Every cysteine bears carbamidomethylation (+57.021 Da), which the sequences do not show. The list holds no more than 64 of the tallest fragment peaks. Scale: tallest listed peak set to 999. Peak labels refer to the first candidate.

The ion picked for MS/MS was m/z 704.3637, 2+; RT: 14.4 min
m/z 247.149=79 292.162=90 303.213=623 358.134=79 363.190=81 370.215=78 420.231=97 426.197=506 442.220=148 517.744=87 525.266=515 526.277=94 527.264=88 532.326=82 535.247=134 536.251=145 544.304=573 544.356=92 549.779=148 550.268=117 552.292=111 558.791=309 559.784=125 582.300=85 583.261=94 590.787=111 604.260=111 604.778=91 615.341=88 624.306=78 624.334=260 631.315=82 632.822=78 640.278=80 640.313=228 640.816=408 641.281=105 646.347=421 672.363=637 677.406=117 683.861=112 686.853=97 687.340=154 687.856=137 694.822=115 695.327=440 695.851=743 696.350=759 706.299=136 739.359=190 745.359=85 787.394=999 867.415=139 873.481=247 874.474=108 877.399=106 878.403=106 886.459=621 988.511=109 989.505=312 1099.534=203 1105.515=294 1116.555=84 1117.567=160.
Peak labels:
292.162 b2+
303.213 y2+
358.134 int. QDN
420.231 b3+
535.247 b4+
549.779 y9-H2O++
550.268 y9-NH3++
558.791 y9++
631.315 y10-H2O++
640.313 y10++
646.347 y5+
695.851 parent-NH3++
696.350 parent-NH3++ 13C
745.359 b6-NH3+
873.481 y7+
877.399 b7+
878.403 b7+ 13C
988.511 y8+
1099.534 y9-NH3+
1105.515 b9+
1116.555 y9+
What it could be: {"KYQDNIDIDKR": "99%"}
Modified residues: none; Molecular formula: C60H98N18O21; Cleavages seen: 7 of 10; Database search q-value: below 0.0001; Order taken from the database: N5-I6, I8-D9, K10-R11

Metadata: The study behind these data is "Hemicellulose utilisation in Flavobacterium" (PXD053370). Origin (species): Flavobacterium sp. F52. Experimental condition: strain: DSM2064 (UW101); material: whole cells; medium: minimal A medium with glucose. Protease used: trypsin. MS instrument: Orbitrap Fusion.